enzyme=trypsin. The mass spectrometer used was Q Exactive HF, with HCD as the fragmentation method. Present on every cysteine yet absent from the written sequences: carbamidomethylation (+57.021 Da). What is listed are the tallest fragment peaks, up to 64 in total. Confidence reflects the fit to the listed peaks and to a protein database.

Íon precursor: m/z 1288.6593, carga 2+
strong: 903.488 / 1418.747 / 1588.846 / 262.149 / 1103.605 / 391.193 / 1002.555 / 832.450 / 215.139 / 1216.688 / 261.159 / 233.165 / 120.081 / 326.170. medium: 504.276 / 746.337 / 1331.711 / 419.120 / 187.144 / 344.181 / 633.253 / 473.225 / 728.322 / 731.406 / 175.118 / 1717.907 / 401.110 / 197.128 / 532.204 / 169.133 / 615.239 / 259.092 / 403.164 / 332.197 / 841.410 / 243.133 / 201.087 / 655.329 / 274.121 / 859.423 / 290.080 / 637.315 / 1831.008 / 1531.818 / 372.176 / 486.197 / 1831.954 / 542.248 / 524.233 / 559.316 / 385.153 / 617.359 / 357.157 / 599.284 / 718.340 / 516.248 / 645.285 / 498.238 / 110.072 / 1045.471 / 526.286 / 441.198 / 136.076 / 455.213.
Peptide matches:
1. TLEECLLEGLSDLTVATNLIESR [99%]
Mods: only the fixed ones
Calculated mass: 2575.3051 Da
Explained intensity: 77%
Backbone bonds with an ion: 21 of 22
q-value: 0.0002
Neutral mass: 2575.304 Da
Order not shown by the fragments: T1-L2
Peak annotations:
m/z 175.118: y1
m/z 187.144: a2
m/z 197.128: b2-H2O
m/z 215.139: b2
m/z 243.133: internal LE
m/z 259.092: internal EE
m/z 262.149: y2
m/z 274.121: internal CL
m/z 290.080: internal EC
m/z 326.170: b3-H2O
m/z 344.181: b3
m/z 372.176: internal LEE
m/z 385.153: internal ECL-H2O
m/z 391.193: y3
m/z 401.110: internal EEC-H2O
m/z 403.164: internal ECL
m/z 419.120: internal EEC
m/z 455.213: b4-H2O
m/z 473.225: b4
m/z 504.276: y4
m/z 516.248: internal ECLL
m/z 532.204: internal LEEC
m/z 615.239: b5-H2O
m/z 617.359: y5
m/z 633.253: b5
m/z 718.340: a6
m/z 728.322: b6-H2O
m/z 731.406: y6
m/z 746.337: b6
m/z 832.450: y7
m/z 841.410: b7-H2O
m/z 859.423: b7
m/z 903.488: y8
m/z 1002.555: y9
m/z 1103.605: y10
m/z 1216.688: y11
m/z 1331.711: y12
m/z 1418.747: y13
m/z 1531.818: y14
m/z 1588.846: y15
m/z 1717.907: y16